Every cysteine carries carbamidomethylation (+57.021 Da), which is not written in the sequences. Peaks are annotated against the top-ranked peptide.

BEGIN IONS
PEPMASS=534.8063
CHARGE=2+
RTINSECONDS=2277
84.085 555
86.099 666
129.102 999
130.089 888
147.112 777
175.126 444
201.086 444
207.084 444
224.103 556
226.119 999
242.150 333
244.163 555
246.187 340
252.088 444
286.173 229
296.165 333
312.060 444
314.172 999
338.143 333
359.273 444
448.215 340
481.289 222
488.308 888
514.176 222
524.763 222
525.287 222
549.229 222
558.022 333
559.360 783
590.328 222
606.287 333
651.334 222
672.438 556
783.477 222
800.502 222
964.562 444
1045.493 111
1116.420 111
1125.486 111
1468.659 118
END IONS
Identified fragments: y1 +K = 147.112, y2 +V = 246.187, y3 +L = 359.273, y4 +E = 488.308, y5 +A = 559.360, y6 +L = 672.438, y7 +Q = 800.502, y1-18 = 129.102, y1-17 = 130.089, y7-17 = 783.477, internal LAE-18 = 296.165, internal LAE = 314.172, Imm-L/I = 86.099
Peptide: NGPQLAELVK
Match probability: 0.99
Modified residues: none; Calculated mass: 1067.5975 Da; Cleavages seen: 7 of 9; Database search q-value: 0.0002; Order not fixed by the main ion series: N1-P3

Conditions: Digestion was done with trypsin.